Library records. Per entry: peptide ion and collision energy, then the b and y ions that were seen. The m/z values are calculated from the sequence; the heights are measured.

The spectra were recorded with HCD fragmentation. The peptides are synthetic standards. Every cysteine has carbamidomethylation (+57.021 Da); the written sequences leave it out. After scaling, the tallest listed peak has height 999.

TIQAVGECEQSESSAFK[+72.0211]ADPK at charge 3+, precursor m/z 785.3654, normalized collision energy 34
[147.113,234] y1;[215.139,558] b2;[244.166,565] y2;[343.198,133] b3;[359.193,60] y3;
[570.325,66] b6;[630.346,75] y5;[998.452,999] b18++;[1055.965,371] b19++;[1127.021,582] y20++

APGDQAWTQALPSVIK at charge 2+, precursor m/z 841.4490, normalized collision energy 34
[147.113,288] y1;[169.097,142] b2;[226.119,71] b3;[260.197,261] y2;[341.146,177] b4;
[359.265,64] y3;[446.297,77] y4;[469.204,269] b5;[540.241,114] b6;[543.350,999] y5;
[656.434,175] y6;[726.321,109] b7;[727.471,122] y7;[805.930,112] y15++;[827.368,47] b8;
[855.530,112] y8;[955.427,131] b9;[956.578,371] y9;[1026.464,173] b10;[1139.548,152] b11;
[1142.657,292] y10;[1213.694,210] y11;[1236.601,40] b12;[1341.753,51] y12;[1456.779,28] y13;
[1513.801,106] y14

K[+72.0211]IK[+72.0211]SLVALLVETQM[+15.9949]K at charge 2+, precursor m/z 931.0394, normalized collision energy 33
[147.113,302] y1;[294.148,277] y2;[314.207,917] b2;[422.207,118] y3;[514.324,999] b3;
[523.254,520] y4;[601.356,321] b4;[652.297,599] y5;[714.440,92] b5;[751.365,384] y6;
[813.508,101] b6;[864.450,460] y7;[884.545,92] b7;[977.534,384] y8;[997.629,108] b8;
[1048.571,728] y9;[1147.639,707] y10;[1260.723,256] y11;[1347.755,433] y12;[1547.871,355] y13

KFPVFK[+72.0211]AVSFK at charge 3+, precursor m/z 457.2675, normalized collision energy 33
[147.113,529] y1;[276.171,215] b2;[294.181,457] y2;[373.223,74] b3;[376.221,26] y6++;
[381.213,938] y3;[410.242,41] b6++;[445.760,17] b7++;[449.755,33] y7++;[472.292,280] b4;
[480.282,507] y4;[551.319,999] y5;[619.360,173] b5;[751.435,376] y6;[819.476,30] b6;
[890.513,38] b7;[898.503,103] y7

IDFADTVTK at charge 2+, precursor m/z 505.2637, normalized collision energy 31
[147.113,250] y1;[229.118,679] b2;[248.160,257] y2;[347.229,127] y3;[376.187,74] b3;
[391.208,82] y7++;[448.277,254] y4;[448.722,7] y8++;[563.304,276] y5;[634.341,565] y6;
[781.409,999] y7;[863.415,6] b8;[896.436,954] y8

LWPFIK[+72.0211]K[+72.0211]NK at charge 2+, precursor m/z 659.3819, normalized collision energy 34
[147.113,194] y1;[261.156,191] y2;[300.171,274] b2;[461.272,253] y3;[461.274,253] y6++;
[509.800,789] y7++;[661.388,376] y4;[774.472,465] y5;[921.540,334] y6;[1018.593,999] y7

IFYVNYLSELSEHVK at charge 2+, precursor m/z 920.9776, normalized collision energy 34
[147.113,220] y1;[246.181,55] y2;[261.160,999] b2;[383.240,258] y3;[424.223,388] b3;
[512.283,95] y4;[599.315,193] y5;[637.334,44] b5;[712.399,173] y6;[800.398,60] b6;
[841.441,116] y7;[864.436,45] y14++;[928.473,530] y8;[1041.557,378] y9;[1204.621,213] y10;
[1318.664,403] y11;[1417.732,166] y12;[1580.796,119] y13

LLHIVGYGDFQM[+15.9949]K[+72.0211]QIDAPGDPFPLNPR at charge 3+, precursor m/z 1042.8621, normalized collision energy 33
[175.119,113] y1;[272.172,186] y2;[364.234,231] b3;[386.215,58] y3;[477.318,115] b4;
[499.299,32] y4;[555.291,59] y10++;[576.387,119] b5;[596.352,322] y5;[633.408,47] b6;
[743.420,37] y6;[796.472,58] b7;[840.473,999] y7;[955.500,47] y8;[968.520,85] b9;
[1012.521,52] y9;[1109.574,438] y10;[1115.588,56] b10;[1180.611,136] y11;[1243.647,74] b11;
[1295.638,198] y12;[1390.682,49] b12;[1408.722,142] y13;[1590.798,36] b13

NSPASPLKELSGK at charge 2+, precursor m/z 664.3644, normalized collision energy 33
[147.113,103] y1;[202.082,11] b2;[299.135,137] b3;[370.172,14] b4;[404.250,14] y4;
[479.782,999] y9++;[515.301,94] y10++;[563.827,367] y11++;[661.388,172] y6;[958.557,879] y9;
[1029.594,160] y10;[1126.647,219] y11

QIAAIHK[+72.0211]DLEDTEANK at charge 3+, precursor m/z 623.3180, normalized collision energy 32
[147.113,700] y1;[231.121,9] y4++;[242.150,495] b2;[261.156,460] y2;[313.187,264] b3;
[332.193,402] y3;[460.222,68] y8++;[461.235,208] y4;[562.283,486] y5;[596.322,27] b10++;
[617.794,33] y10++;[677.310,999] y6;[686.323,739] y11++;[742.865,255] y12++;[778.384,294] y13++;
[806.353,465] y7;[813.902,849] y14++;[861.421,493] b15++;[870.444,54] y15++;[919.437,228] y8;
[1034.464,153] y9;[1234.580,193] y10;[1371.639,51] y11